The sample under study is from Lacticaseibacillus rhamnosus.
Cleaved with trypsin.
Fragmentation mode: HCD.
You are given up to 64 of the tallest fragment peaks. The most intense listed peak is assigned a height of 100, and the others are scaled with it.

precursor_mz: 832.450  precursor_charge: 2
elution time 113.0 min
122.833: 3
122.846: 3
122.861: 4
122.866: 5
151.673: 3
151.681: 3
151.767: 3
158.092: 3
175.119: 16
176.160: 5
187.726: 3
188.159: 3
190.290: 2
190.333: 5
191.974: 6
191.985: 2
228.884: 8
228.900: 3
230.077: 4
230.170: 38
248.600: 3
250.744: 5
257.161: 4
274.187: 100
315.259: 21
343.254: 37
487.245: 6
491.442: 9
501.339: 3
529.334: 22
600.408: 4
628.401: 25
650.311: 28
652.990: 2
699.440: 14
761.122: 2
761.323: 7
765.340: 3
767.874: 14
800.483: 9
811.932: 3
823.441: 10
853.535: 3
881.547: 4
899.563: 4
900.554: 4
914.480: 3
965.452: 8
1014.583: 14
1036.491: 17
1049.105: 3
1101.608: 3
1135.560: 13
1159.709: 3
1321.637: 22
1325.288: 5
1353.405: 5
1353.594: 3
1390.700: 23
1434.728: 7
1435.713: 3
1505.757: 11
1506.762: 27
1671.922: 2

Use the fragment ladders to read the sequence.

Precursor m/z 832.450, charge 2+, neutral mass 1662.885 Da.

y series from the C-terminal end, starting value H2O + H+ (19.018):
y1 175.119: +156.101 = R
y2 274.187: +99.068 = V
y 650.311: +376.124 = an unread stretch
y 765.340: +115.029 = D
y 965.452: +200.112 = a gap that may be L/I + S, or T + V (this step gives no order)
y 1036.491: +71.039 = A
y 1135.560: +99.069 = V
y 1321.637: +186.077 = W
Interval from the last y ion to the full peptide (MH+): 342.26 = L/I with the terminal +229.16

b ladder from the N-terminus, baseline proton = 1.007:
b1 343.254: +342.247 = L/I with the terminal +229.16
b2 529.334: +186.080 = W
b3 628.401: +99.067 = V
b4 699.440: +71.039 = A
b5 800.483: +101.043 = T
b6 899.563: +99.080 = V
b7 1014.583: +115.020 = D
b8 1101.608: +87.025 = S
b 1390.700: +289.092 = a gap that may be C + W (this step gives no order)
The last b ion falls 255.18 short of MH+ minus water, which corresponds to a gap that may be R + V (this step gives no order)

Putting the steps together: [TMT6plex]-LWVATVDS[289.092]VR. This is not a full sequence. L is written for L/I.

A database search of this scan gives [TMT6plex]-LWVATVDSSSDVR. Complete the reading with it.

The gap of 289.092 is SSD, calculated 289.091.
Its calculated mass is 1662.878 Da, and the precursor gives 1662.885.

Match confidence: confident, 99%
Matched peaks: 274.187 y2; 230.170 whole tag; 343.254 b1; 650.311 y6; 628.401 b3; 1390.700 b11; 529.334 b2; 1321.637 y12; 315.259 a1; 1036.491 y10; 175.119 y1; 1014.583 b7; 699.440 b4; 1135.560 y11; 823.441 precursor-18^2+; 800.483 b5; 965.452 y9; 257.161 y2-17; 881.547 b6-18; 600.408 a3; 899.563 b6; 765.340 y7; 158.092 y1-17; 501.339 a2; 1101.608 b8